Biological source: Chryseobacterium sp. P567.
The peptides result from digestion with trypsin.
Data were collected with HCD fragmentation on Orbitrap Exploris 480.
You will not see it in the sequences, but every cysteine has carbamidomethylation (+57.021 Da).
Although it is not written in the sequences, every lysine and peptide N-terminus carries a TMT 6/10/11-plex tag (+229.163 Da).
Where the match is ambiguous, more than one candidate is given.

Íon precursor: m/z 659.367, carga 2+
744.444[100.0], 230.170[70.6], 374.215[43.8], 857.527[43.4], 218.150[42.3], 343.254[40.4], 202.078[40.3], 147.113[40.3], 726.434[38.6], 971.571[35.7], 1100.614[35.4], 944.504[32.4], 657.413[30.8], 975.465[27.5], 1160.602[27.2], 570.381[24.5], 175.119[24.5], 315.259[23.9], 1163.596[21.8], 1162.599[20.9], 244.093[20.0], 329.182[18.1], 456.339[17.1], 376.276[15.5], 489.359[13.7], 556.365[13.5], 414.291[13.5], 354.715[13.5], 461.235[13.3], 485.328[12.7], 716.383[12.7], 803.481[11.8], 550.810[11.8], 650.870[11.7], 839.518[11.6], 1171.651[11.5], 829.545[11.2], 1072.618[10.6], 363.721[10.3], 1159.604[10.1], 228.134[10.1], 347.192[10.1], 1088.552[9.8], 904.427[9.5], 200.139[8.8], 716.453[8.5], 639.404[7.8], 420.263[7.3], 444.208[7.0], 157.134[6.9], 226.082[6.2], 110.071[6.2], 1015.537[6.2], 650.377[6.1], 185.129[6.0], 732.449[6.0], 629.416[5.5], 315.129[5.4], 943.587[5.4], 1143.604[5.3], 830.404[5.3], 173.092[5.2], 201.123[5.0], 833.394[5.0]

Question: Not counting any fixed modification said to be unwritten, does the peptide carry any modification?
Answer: The answer is no.

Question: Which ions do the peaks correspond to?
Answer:
* 175.119 = y1
* 230.170 = intact tag
* 315.129 = DAQ internal
* 315.259 = a1
* 343.254 = b1
* 374.215 = y3
* 414.291 = b2
* 444.208 = y8-NH3++
* 485.328 = b3
* 556.365 = b4
* 833.394 = y7
* 904.427 = y8
* 944.504 = b7
* 975.465 = y9
* 1015.537 = b8
* 1143.604 = b9

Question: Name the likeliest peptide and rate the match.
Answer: LAAACLDAQR
Chance of being right: 90%

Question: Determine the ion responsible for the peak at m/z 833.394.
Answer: Peak at m/z 833.394, assigned y7: the last 7 residues (ACLDAQR), charge 1+.

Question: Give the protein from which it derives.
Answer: Acyl-CoA dehydrogenase (AOB46_11040, A0A0N1KSR3, Chryseobacterium indologenes), residues 271 to 280 (shared; other genes: 5).

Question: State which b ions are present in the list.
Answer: b1, b2, b3, b4, b7, b8 and b9.